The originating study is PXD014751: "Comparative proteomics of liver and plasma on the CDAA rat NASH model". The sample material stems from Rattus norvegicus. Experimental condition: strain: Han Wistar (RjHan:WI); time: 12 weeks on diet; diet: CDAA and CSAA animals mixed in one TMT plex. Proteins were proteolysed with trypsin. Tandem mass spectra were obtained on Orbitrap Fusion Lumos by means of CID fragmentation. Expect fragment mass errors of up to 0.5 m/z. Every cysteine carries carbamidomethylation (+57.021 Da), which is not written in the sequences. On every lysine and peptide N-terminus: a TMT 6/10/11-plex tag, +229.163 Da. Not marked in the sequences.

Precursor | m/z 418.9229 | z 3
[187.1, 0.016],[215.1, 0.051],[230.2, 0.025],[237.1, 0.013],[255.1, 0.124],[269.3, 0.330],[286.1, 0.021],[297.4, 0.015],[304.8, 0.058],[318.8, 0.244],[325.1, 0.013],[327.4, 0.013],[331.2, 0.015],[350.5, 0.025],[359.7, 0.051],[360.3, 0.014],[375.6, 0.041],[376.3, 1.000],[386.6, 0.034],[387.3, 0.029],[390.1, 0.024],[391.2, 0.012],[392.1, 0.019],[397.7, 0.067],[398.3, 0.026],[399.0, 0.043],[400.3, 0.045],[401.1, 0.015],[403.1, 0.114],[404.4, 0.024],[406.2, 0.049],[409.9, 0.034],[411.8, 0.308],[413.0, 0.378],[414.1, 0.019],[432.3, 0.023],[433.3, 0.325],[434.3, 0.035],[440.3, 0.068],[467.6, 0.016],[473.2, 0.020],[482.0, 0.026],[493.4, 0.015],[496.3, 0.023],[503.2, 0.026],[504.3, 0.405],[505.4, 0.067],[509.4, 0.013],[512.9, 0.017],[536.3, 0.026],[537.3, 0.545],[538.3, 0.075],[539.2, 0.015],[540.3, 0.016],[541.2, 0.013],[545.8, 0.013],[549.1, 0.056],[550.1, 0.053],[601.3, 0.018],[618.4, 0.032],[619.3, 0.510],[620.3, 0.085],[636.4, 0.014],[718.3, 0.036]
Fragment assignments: 376.3: y1, 504.3: y2, 619.3: y3, 718.3: y4, 359.7: y4^2+, 400.3: b2, 537.3: b3, 269.3: b3^2+, 318.8: b4^2+, 440.3: b6^2+, 618.4: b4-18, 413.0: parent-18^3+, 401.1: b2 isotope, 505.4: y2 isotope, 538.3: b3 isotope, 620.3: y3 isotope
Best hit: VAHVDQK
Certainty: 95%
Modified residues: only the fixed ones
Chemical formula: C50[13C]8H97N13[15N]2O15
Mass error: -2.3 ppm
Explained intensity: 66%
Protein: Kaptin (Actin binding protein) (Predicted), isoform CRA_a (Kptn, B2RYG4)
Protein's organism: Rattus norvegicus
Order taken from the database: V1-A2